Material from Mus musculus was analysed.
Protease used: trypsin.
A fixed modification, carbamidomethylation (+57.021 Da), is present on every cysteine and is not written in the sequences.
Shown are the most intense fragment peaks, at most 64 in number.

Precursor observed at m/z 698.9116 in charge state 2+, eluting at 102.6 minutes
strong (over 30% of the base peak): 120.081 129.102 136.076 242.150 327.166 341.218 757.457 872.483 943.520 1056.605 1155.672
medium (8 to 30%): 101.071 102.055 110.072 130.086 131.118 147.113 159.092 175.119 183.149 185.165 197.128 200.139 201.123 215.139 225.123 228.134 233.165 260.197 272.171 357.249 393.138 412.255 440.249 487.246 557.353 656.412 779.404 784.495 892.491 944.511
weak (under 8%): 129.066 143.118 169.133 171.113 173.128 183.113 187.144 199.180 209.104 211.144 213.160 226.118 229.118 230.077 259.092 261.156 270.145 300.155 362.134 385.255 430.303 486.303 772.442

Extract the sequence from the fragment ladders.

Precursor m/z = 698.9116, charge = 2+, neutral mass = 1395.809 Da.

Take water plus a proton (19.018) as the start and read the y series from the C-terminus:
y1 175.119: +156.101 = R
y2 272.171: +97.052 = P
y3 385.255: +113.084 = L/I
y4 486.303: +101.048 = T
y6 656.412: +170.109 = a gap, perhaps A + V, or G + L/I
y7 757.457: +101.045 = T
y8 872.483: +115.026 = D
y9 943.520: +71.037 = A
y10 1056.605: +113.085 = L/I
y11 1155.672: +99.067 = V
End of the y ladder to MH+: 241.14 = a gap, perhaps L/I + Q

The b series is read from the N-terminus and starts from a proton (1.007):
b2 242.150: +241.143 = a gap, perhaps L/I + Q
b3 341.218: +99.068 = V

What the steps support is [241.143]VLADT[170.109]TLPR; they leave the rest open. Leu and Ile weigh the same, so both are written L.

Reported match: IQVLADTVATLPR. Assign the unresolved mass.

IQ weighs 241.143, for the gap of 241.143.
VA weighs 170.106, for the gap of 170.109.
Total: 1395.809 Da calculated, 1395.809 Da from the precursor.

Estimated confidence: confident
Fragment annotation:
101.071  immonium Q
143.118  int VA-CO
171.113  int VA
173.128  int TV-CO
175.119  y1
183.113  int TV-H2O
183.149  int LP-CO
185.165  int VL-CO
187.144  int TL-CO
197.128  int TL-H2O
200.139  int QV-CO
201.123  int TV
211.144  int LP
213.160  int VL
215.139  int TL
225.123  b2-NH3
228.134  int QV
242.150  b2
272.171  y2
300.155  int LAD
341.218  b3
385.255  y3
412.255  int QVLA
486.303  y4
656.412  y6
757.457  y7
872.483  y8
943.520  y9
1056.605  y10
1155.672  y11